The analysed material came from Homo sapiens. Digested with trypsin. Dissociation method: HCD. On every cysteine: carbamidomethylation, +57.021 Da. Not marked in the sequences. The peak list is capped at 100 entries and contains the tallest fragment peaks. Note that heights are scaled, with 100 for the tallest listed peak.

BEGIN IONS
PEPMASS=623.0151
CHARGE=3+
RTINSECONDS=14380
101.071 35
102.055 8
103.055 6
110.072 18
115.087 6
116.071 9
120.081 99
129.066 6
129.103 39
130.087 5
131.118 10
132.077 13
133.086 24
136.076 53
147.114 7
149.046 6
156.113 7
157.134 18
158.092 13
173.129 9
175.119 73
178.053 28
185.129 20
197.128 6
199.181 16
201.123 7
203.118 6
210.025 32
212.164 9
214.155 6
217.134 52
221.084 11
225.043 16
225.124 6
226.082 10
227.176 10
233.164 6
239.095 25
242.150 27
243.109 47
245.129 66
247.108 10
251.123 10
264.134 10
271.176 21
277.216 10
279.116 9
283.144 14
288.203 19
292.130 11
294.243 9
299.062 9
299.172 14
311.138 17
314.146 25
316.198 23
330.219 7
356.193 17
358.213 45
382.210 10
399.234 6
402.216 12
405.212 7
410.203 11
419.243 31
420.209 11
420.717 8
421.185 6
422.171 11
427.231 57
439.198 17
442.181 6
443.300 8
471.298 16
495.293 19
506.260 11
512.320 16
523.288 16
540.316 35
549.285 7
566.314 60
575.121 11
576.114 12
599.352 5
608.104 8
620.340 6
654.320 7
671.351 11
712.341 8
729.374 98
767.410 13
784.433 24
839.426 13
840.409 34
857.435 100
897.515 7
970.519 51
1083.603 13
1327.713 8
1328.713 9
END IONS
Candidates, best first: {"LANQIPFIIQYFMLR": "99%"}
PTMs: none; Protein match: Interferon-induced GTP-binding protein Mx2 (MX2, P20592); Location: 641-655; Organism: Homo sapiens; Stretches of unproven order: L1-A2, P6-F7
Ion assignments: 101.071 is Imm-Q, 120.081 is Imm-F, 136.076 is Imm-Y, 157.134 is a2, 158.092 is y1-NH3, 175.119 is y1, 185.129 is b2, 199.181 is internal-II-CO, 214.155 is internal-QI-CO, 217.134 is internal-PF-CO, 227.176 is internal-II, 242.150 is internal-QI, 243.109 is internal-NQ, 245.129 is internal-PF, 251.123 is internal-FM-CO, 264.134 is internal-QY-CO, 271.176 is a3, 279.116 is internal-FM, 283.144 is internal-YF-CO, 288.203 is y2, 292.130 is internal-QY, 299.172 is b3, 311.138 is internal-YF, 314.146 is internal-ANQ, 356.193 is internal-NQI, 358.213 is internal-IPF, 399.234 is a4, 402.216 is y3-NH3, 405.212 is internal-IQY, 410.203 is b4-NH3, 419.243 is y3, 427.231 is b4, 439.198 is internal-QYF, 442.181 is internal-YFM, 471.298 is internal-IPFI, 512.320 is a5, 523.288 is b5-NH3, 540.316 is b5, 549.285 is y4-NH3, 566.314 is y4, 599.352 is internal-PFIIQ, 620.340 is b6-NH3, 712.341 is y5-NH3, 729.374 is y5, 767.410 is b7-NH3, 784.433 is b7, 840.409 is y6-NH3, 857.435 is y6, 897.515 is b8, 970.519 is y7, 1083.603 is y8, 1327.713 is y10, 1328.713 is y10 iso1